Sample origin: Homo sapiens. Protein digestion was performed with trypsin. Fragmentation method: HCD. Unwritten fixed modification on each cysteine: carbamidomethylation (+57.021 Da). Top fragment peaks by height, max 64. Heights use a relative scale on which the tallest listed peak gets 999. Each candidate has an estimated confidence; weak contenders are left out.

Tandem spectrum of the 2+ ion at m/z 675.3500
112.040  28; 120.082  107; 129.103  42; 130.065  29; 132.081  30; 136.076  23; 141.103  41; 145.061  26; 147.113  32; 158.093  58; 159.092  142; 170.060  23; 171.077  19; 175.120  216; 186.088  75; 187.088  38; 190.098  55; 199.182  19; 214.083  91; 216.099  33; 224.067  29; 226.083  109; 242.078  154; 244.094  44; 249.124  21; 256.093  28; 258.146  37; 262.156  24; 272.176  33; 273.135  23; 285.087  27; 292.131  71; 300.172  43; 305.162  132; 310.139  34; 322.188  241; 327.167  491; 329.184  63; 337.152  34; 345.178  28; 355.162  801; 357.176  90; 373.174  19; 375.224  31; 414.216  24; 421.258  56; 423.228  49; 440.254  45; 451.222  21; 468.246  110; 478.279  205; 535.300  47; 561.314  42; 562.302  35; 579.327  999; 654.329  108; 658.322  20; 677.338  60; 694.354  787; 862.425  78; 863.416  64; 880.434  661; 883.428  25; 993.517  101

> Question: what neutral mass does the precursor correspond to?
The neutral mass is 1348.685 Da, from (m/z − 1.00728) × 2.

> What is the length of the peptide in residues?
11 residues in total.

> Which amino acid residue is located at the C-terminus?
R (arginine).

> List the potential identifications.
[Acetyl]-SNLLWDTGVFR
Assignment confidence: 0.99

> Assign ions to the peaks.
imm(F) at 120.082 | y1-NH3 at 158.093 | imm(W) at 159.092 | y1 at 175.120 | a2 at 216.099 | b2-H2O at 226.083 | b2 at 244.094 | internal TGV at 258.146 | internal LW-CO at 272.176 | internal LW at 300.172 | y2-NH3 at 305.162 | y2 at 322.188 | a3 at 329.184 | b3 at 357.176 | internal DTGV at 373.174 | y3 at 421.258 | y4 at 478.279 | y5-H2O at 561.314 | y5-NH3 at 562.302 | y5 at 579.327 | y6 at 694.354 | y7-H2O at 862.425 | y7-NH3 at 863.416 | y7 at 880.434 | y8 at 993.517

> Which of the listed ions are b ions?
b2 and b3.